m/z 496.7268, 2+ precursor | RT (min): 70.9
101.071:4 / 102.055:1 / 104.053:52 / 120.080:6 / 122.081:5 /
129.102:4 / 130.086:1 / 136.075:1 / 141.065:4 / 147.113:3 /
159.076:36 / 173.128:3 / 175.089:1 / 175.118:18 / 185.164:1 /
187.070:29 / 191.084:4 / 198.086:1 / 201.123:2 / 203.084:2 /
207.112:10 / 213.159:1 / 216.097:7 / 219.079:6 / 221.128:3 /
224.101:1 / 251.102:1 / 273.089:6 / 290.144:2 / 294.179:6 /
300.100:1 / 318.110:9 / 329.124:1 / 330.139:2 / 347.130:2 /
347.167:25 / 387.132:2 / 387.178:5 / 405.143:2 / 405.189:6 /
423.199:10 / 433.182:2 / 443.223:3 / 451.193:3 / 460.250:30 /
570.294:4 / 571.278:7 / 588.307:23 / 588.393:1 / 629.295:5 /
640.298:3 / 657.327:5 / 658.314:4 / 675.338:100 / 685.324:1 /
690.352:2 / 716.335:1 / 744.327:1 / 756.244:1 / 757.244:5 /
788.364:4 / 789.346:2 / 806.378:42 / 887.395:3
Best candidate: DAMSQLGDR [99%]
Mods: none
Formula: C38H65N13O16S
Theoretical neutral mass: 991.4393 Da
Mass error: -0.2 ppm
Intensity explained: 79%
Bonds covered: 7 of 8
Protein: High frequency lysogenization protein HflD homolog (hflD, Q9KSX9)
Taxon: Vibrio cholerae
Precursor neutral mass: 991.439 Da
Order not fixed by the main ion series: D1-A2
What each peak is: 175.118 (y1) | 290.144 (y2) | 347.167 (y3) | 460.250 (y4) | 588.307 (y5) | 675.338 (y6) | 806.378 (y7) | 187.070 (b2) | 318.110 (b3) | 405.143 (b4) | 330.139 (y3-NH3) | 443.223 (y4-NH3) | 570.294 (y5-H2O) | 571.278 (y5-NH3) | 657.327 (y6-H2O) | 658.314 (y6-NH3) | 788.364 (y7-H2O) | 789.346 (y7-NH3) | 300.100 (b3-H2O) | 387.132 (b4-H2O) | 159.076 (a2) | 175.089 (int(AM-CO)) | 191.084 (int(MS-CO)) | 198.086 (int(SQ-H2O)) | 203.084 (int(AM)) | 216.097 (int(SQ)) | 219.079 (int(MS)) | 101.071 (immonium Q) | 104.053 (immonium M)

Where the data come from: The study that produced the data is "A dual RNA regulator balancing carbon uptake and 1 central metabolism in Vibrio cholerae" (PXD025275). Organism of origin: Vibrio cholerae O1 biovar El Tor str. N16961. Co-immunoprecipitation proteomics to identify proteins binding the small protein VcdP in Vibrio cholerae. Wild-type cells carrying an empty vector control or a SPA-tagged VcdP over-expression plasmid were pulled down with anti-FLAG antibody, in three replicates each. Experimental condition: material: cell lysate immunoprecipitate; genotype: wild type with SPA-tagged vcdP over-expression plasmid; treatment: anti-FLAG pull-down; medium: LB; time: mid-log phase. Protease for the digest: trypsin. The measurements used Q Exactive Plus as the mass spectrometer and HCD for fragmentation.